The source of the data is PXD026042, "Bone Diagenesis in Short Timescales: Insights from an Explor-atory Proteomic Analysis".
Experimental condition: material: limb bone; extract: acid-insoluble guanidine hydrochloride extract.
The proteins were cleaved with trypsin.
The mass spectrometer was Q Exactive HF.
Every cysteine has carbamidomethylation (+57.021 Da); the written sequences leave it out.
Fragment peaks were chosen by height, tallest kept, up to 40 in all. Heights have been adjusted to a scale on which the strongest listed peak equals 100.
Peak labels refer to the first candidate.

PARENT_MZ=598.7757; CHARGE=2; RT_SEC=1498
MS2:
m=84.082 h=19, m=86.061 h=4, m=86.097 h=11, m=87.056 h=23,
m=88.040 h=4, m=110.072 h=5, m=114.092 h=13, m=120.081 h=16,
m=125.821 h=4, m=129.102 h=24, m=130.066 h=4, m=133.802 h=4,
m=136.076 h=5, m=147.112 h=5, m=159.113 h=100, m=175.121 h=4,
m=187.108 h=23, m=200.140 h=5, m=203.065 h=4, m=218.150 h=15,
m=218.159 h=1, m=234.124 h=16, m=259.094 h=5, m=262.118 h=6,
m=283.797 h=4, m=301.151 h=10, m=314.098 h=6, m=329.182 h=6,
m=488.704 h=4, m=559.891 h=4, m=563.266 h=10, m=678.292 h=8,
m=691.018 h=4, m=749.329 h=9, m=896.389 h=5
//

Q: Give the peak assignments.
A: imm(K-NH3) at 84.082; imm(N) at 87.056; imm(D) at 88.040; imm(F) at 120.081; y1-H2O+ at 129.102; y1+ at 147.112; a2+ at 159.113; b2+ at 187.108; y2-H2O+ at 200.140; internal-DS at 203.065; y2+ at 218.150; internal-NF-CO at 234.124; internal-EE at 259.094; internal-NF at 262.118; b3+ at 301.151; y3-H2O+ at 329.182; y5+ at 563.266; y6+ at 678.292; y7+ at 749.329

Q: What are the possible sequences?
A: SVNFADSEEAK
Confidence in the match: high
Not ruled out: nothing close

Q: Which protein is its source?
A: Alpha-1-antiproteinase (Serpina1, P17475, Rattus norvegicus), residues 162 to 172 (other genes whose proteins hold it: 1).

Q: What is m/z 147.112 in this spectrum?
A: It is y1+ at m/z 147.112: the last residue (K), charge 1+.